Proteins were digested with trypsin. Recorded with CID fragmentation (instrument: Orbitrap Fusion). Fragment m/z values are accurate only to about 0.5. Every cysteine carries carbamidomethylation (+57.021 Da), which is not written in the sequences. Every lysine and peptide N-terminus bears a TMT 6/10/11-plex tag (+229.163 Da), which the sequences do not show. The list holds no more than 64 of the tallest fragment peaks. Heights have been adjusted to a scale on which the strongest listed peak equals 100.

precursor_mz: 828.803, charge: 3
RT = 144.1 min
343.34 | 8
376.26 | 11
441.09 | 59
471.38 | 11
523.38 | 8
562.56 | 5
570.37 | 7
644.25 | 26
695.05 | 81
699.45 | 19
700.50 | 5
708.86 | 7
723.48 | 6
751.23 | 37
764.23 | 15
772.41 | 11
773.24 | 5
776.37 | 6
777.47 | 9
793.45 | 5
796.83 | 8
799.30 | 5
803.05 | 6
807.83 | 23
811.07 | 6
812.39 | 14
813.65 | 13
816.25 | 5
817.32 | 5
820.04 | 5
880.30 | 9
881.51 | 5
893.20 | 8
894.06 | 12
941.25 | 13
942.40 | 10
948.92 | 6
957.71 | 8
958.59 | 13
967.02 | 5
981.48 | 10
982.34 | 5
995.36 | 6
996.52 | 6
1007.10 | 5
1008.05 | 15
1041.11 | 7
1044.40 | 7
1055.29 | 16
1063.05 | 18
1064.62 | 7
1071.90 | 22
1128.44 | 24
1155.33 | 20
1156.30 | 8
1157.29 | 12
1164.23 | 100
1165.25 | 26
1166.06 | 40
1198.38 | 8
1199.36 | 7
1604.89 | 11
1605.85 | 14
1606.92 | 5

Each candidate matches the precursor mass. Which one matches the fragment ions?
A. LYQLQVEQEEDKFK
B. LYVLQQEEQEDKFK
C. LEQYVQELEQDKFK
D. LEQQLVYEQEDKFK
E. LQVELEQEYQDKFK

E, i.e. LQVELEQEYQDKFK.

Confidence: 0.99
What each peak is: 343.34 = b1 | 376.26 = y1 | 441.09 = y3(2+) | 471.38 = b2 | 523.38 = y2 | 562.56 = y5(2+) | 570.37 = b3 | 644.25 = y6(2+) | 699.45 = b4 | 700.50 = b4 isotope | 772.41 = y8(2+) | 803.05 = b11(2+) | 812.39 = b5 | 981.48 = b12(2+) | 1055.29 = b13(2+) | 1063.05 = y13-17(2+) or y13-18(2+) | 1071.90 = y13(2+) | 1604.89 = b11 | 1605.85 = b11 isotope